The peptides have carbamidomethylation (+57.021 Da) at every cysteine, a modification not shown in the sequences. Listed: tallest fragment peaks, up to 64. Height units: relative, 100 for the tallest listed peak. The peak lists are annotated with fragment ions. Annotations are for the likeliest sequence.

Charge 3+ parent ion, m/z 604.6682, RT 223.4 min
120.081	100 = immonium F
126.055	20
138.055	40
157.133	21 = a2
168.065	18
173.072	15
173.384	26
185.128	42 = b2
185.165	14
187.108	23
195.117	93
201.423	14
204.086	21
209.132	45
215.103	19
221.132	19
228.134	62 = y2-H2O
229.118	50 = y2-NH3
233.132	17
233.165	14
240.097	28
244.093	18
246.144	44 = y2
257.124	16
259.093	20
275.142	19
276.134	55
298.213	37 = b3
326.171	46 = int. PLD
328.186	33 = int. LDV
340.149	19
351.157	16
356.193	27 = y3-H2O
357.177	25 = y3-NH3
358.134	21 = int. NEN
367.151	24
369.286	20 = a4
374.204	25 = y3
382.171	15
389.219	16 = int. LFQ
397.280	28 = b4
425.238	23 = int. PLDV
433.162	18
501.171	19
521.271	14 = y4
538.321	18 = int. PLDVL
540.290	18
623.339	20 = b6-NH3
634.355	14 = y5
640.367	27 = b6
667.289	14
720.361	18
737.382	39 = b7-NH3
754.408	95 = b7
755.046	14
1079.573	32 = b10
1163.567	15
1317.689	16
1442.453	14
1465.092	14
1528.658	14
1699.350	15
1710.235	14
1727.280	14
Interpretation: LALVNENPLDVLFQQV
How sure: 0.99
Chemical formula: C83H134N20O25 | Monoisotopic mass: 1810.9829 Da | Mass error: -0.1 ppm | Matched intensity: 51% | Backbone bonds with an ion: 10 of 15

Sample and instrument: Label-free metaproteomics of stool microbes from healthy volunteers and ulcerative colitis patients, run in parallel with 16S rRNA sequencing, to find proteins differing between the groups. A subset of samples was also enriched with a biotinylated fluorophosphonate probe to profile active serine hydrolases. Experimental condition: organism: human gut microbiota; material: fecal microbes (stool). Enzymatic digestion was performed using trypsin. Acquired on Orbitrap Fusion with HCD.